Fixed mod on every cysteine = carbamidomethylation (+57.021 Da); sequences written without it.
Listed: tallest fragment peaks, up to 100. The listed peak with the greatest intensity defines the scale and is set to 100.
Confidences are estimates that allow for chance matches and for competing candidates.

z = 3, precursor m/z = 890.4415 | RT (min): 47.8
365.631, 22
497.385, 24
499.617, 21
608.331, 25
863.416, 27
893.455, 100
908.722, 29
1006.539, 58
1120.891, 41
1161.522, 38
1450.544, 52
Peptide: FEDDSIDETSILAQVLGVESSISSK
Certainty: 60%
Competing matches: nothing close
Measured neutral mass: 2668.303 Da
Peak annotations: 608.331 is y6, 893.455 is y9, 1006.539 is y10

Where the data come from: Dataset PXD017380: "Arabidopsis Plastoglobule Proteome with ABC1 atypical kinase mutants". Taxon: Arabidopsis thaliana. Recorded for this sample: strain: Col-0; time: 2.5 weeks growth; medium: soil, 16 hour photoperiod. Protease used: trypsin. The measurements were made on Q Exactive.